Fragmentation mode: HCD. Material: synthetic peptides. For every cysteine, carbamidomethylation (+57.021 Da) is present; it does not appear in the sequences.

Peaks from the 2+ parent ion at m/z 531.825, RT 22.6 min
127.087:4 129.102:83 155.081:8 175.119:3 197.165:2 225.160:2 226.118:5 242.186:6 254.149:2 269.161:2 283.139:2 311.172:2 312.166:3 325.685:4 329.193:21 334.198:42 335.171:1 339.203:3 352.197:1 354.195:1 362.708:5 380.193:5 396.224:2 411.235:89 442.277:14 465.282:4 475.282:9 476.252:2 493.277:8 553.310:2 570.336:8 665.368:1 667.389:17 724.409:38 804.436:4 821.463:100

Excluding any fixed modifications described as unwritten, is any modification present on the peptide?
No modifications to list.

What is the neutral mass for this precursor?
1061.635 Da, where the mass equals 2 times (m/z − 1.00728).

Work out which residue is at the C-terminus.
Arginine (R)

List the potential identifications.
{"LKPGPQLPGR": "99%"}

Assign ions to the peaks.
y1: 175.119
y3: 329.193
y4: 442.277
y5: 570.336
y6: 667.389
y6^2: 334.198
y7: 724.409
y7^2: 362.708
y8: 821.463
y8^2: 411.235
y9^2: 475.282
b2: 242.186
y3-NH3: 312.166
y5-NH3: 553.310
y6-NH3^2: 325.685
y7-NH3^2: 354.195
y8-NH3: 804.436
b2-NH3: 225.160
internal PG-CO: 127.087
internal PG: 155.081
internal PQ: 226.118
internal GPQ: 283.139
internal PQL: 339.203
internal PGPQ: 380.193
internal GPQL: 396.224
internal PGPQL: 493.277

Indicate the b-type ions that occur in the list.
b2.

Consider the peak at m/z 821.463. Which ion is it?
The m/z 821.463 peak is y8, meaning the last 8 residues (PGPQLPGR), charge 1+.

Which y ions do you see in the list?
y1, y3, y4, y5, y6, y7, y8 and y9.